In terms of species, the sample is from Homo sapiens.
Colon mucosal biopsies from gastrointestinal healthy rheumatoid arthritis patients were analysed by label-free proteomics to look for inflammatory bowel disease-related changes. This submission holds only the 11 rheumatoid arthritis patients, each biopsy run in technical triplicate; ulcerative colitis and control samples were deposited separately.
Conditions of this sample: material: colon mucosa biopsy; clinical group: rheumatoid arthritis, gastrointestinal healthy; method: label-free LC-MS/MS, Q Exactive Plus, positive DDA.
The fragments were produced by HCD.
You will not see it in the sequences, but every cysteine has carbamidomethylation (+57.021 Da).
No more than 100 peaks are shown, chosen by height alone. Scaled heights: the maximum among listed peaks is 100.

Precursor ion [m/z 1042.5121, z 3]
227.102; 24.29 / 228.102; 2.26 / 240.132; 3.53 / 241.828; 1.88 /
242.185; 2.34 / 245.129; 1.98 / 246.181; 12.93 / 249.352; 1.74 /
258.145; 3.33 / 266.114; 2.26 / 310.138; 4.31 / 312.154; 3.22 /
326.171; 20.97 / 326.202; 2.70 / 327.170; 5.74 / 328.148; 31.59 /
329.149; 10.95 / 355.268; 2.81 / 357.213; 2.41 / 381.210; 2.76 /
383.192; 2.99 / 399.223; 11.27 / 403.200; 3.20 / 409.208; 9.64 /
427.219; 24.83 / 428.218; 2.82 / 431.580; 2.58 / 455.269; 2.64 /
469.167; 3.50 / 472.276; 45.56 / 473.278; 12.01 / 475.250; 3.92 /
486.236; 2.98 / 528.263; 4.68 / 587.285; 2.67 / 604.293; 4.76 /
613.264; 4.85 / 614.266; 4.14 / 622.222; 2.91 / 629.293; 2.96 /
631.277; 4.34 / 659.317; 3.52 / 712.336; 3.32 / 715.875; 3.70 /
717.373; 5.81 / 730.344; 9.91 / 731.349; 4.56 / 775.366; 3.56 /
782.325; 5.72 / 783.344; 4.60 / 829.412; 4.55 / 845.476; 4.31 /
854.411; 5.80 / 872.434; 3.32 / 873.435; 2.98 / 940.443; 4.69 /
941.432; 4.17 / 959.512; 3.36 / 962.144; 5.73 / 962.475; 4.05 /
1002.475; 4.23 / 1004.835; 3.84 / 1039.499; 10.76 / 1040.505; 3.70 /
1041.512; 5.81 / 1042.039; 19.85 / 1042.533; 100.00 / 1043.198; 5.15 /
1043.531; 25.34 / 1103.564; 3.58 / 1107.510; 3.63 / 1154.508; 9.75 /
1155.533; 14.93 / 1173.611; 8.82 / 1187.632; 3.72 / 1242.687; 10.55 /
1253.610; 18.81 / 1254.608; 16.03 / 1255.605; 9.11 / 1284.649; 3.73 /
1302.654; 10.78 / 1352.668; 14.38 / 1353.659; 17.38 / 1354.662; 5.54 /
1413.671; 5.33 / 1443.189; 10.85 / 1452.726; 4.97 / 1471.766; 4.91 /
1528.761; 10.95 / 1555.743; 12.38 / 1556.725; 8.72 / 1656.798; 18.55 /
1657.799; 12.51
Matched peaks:
  246.181 y2
  258.145 a2
  310.138 internal TPE-H2O
  326.171 internal PEV
  328.148 internal TPE
  329.149 internal TPE isotope
  357.213 y3-H2O
  427.219 internal TPEV
  428.218 internal TPEV isotope
  469.167 internal SHED
  472.276 y4
  473.278 y4 isotope
  717.373 y13-H2O++
  829.412 b14-NH3++
  940.443 y8
  1039.499 y9
  1040.505 y9 isotope
  1154.508 y10
  1253.610 y11
  1254.608 y11 isotope
  1255.605 y11 2nd isotope
  1352.668 y12
  1656.798 b14-H2O
  1657.799 b14-H2O isotope
Candidate sequences:
1. (+42.01)-KDTLMISRTPEVTCVVVDVSHEDPEVK | 60%
Measured neutral mass: 3124.514 Da